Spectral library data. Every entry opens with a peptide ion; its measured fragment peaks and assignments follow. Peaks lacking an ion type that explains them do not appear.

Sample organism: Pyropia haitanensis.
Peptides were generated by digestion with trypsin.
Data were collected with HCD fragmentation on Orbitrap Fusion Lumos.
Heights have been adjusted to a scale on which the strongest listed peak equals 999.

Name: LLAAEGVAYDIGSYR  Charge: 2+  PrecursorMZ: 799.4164
136.08; 53 (imm Y)
143.08; 91 (AA internal)
175.12; 151 (y1)
185.13; 81 (LA internal)
187.07; 40 (EG internal)
199.18; 494 (a2)
201.09; 89 (AE internal)
227.18; 545 (b2)
256.17; 70 (LAA internal)
258.11; 81 (AEG internal)
272.13; 108 (AAE internal)
298.21; 347 (b3)
329.15; 56 (AAEG internal)
385.21; 75 (LAAE internal)
428.21; 55 (y7-H2O++)
465.21; 37 (y4-NH3)
482.24; 152 (y4)
595.32; 722 (y5)
710.35; 184 (y6)
790.42; 40 (parent-H2O++)
873.41; 459 (y7)
1043.52; 241 (y9)
1100.54; 999 (y10)
1211.57; 86 (y11-H2O)
1212.55; 53 (y11-NH3)
1229.58; 584 (y11)
1300.62; 426 (y12)
1371.66; 604 (y13)
Estimated confidence: 0.99

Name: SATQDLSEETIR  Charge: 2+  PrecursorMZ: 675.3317
131.08; 149 (a2)
159.07; 152 (b2)
175.12; 157 (y1)
212.10; 71 (TQ-H2O internal)
230.11; 172 (TQ internal)
242.11; 84 (b3-H2O)
244.09; 60 (QD internal)
260.13; 76 (b3)
327.13; 45 (TQD-H2O internal)
345.14; 194 (TQD internal)
370.17; 40 (b4-H2O)
389.25; 109 (y3)
485.20; 71 (b5-H2O)
503.21; 70 (b5)
518.30; 122 (y4)
536.77; 72 (y9-H2O++)
647.33; 225 (y5)
734.37; 728 (y6)
847.45; 550 (y7)
945.46; 54 (y8-NH3)
962.48; 999 (y8)
1073.52; 162 (y9-NH3)
1090.54; 329 (y9)
1191.60; 156 (y10)
Estimated confidence: 0.99

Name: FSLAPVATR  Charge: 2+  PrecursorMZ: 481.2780
120.08; 293 (imm F)
157.13; 16 (LA-CO internal)
158.09; 13 (y1-NH3)
169.13; 42 (PV-CO internal)
173.13; 26 (SL-CO internal)
175.12; 55 (y1)
185.13; 15 (LA internal)
197.13; 29 (PV internal)
201.12; 56 (SL internal)
207.11; 159 (a2)
217.10; 73 (b2-H2O)
235.11; 164 (b2)
268.16; 25 (APV internal)
272.16; 219 (y5++)
276.17; 16 (y2)
330.18; 286 (b3-H2O)
347.20; 41 (y3)
348.19; 70 (b3)
391.24; 21 (a4)
419.23; 13 (b4)
446.27; 47 (y4)
525.32; 24 (y5-H2O)
526.30; 46 (y5-NH3)
543.33; 999 (y5)
597.34; 18 (b6-H2O)
614.36; 381 (y6)
727.45; 331 (y7)
796.46; 26 (y8-H2O)
814.48; 203 (y8)
Estimated confidence: 0.99

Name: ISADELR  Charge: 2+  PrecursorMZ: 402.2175
131.08; 78 (SA-CO internal)
141.07; 13 (SA-H2O internal)
158.09; 50 (y1-NH3)
159.08; 49 (SA internal)
173.13; 137 (a2)
175.12; 196 (y1)
183.11; 60 (b2-H2O)
187.07; 20 (AD internal)
201.12; 72 (b2)
245.08; 38 (DE internal)
271.17; 45 (y2-NH3)
274.10; 24 (SAD internal)
288.20; 228 (y2)
358.16; 19 (DEL internal)
417.24; 222 (y3)
532.27; 118 (y4)
586.28; 20 (y5-NH3)
603.31; 367 (y5)
672.33; 43 (y6-H2O)
690.34; 999 (y6)
Estimated confidence: 0.99